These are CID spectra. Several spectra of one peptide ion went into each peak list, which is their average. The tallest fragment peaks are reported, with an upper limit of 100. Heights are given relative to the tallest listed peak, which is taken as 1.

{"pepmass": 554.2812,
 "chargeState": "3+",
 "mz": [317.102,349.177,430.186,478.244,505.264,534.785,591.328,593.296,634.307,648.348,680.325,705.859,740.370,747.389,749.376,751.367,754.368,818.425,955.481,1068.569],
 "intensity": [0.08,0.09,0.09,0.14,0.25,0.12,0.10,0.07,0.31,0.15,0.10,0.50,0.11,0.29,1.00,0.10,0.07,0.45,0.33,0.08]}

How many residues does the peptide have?
Its length is 15 residues.

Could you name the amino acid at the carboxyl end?
R, that is, arginine.

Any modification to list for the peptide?
No, none to report.

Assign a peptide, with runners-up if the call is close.
YSDNLLHALEGVSSR (0.99)

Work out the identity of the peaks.
internal-SDN 317.102, y3 349.177, internal-SDNL 430.186, y9²⁺ 478.244, y5 505.264, y10²⁺ 534.785, y11²⁺ 591.328, y6 634.307, y12²⁺ 648.348, y13²⁺ 705.859, y14-H2O²⁺ 740.370, y7 747.389, y14²⁺ 749.376, y8 818.425, y9 955.481, y10 1068.569

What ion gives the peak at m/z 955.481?
m/z 955.481: y9, the last 9 residues (HALEGVSSR), charge 1+.